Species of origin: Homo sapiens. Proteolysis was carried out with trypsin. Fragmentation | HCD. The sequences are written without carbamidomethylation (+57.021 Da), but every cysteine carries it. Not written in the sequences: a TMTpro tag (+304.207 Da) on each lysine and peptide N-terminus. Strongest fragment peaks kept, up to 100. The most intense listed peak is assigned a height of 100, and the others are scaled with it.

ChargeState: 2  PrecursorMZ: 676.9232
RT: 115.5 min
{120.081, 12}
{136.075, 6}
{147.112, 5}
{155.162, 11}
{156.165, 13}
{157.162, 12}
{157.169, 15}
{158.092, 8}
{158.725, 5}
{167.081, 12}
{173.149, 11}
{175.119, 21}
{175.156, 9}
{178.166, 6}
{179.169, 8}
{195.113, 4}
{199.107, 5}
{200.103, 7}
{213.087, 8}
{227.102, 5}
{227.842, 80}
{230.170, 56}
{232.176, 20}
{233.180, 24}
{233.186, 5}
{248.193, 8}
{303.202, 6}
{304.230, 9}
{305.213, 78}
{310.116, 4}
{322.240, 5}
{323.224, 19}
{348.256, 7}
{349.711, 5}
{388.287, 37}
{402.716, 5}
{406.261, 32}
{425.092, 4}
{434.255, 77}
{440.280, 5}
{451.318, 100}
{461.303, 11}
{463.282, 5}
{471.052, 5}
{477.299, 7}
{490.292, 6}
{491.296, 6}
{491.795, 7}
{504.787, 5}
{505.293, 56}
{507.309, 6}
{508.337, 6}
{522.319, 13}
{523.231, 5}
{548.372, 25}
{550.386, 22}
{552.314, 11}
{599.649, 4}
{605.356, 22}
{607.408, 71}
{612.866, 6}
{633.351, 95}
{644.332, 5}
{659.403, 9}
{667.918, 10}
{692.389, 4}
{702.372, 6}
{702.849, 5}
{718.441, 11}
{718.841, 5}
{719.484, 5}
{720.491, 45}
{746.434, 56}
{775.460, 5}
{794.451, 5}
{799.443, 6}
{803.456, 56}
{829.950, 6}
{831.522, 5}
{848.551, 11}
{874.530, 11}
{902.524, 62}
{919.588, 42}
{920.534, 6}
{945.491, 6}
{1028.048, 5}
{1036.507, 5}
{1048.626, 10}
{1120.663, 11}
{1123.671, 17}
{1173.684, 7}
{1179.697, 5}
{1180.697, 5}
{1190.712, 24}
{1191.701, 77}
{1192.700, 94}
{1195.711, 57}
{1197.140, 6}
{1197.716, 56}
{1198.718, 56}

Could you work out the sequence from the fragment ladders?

Precursor: m/z 676.9232; charge: 2+; neutral mass: 1351.832 Da.

Reading from the C-terminal end, the y series starts at water plus a proton (19.018):
y1 451.318: +432.300 = K(+304.21)
y2 550.386: +99.068 = V
y3 607.408: +57.022 = G
y4 720.491: +113.083 = L/I
y5 848.551: +128.060 = Q
y6 919.588: +71.037 = A
From the end of the y ladder to the whole peptide (MH+): 433.25 = E with the terminal +304.21

For the b series, read from the N-terminus and start from a proton (1.007):
b1 434.255: +433.248 = E with the terminal +304.21
b2 505.293: +71.038 = A
b3 633.351: +128.058 = Q
b4 746.434: +113.083 = L/I
b5 803.456: +57.022 = G
b6 902.524: +99.068 = V
From the final b ion to the full peptide (MH+, water subtracted): 432.30 = K(+304.21)

Peptide matched to the spectrum: EAQLGVK, computed mass 1351.832 Da. Caveat: nothing in these steps tells L from I.

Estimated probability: 99%
Fragment ions: intact tag (305.213); a1 (406.261); b1 (434.255); y1 (451.318); a2 (477.299); b2 (505.293); y2 (550.386); a3 (605.356); y3 (607.408); b3 (633.351); precursor-H2O++ (667.918); a4 (718.441); y4 (720.491); b4 (746.434); a5 (775.460); b5 (803.456); y5-NH3 (831.522); y5 (848.551); a6 (874.530); b6 (902.524); y6 (919.588)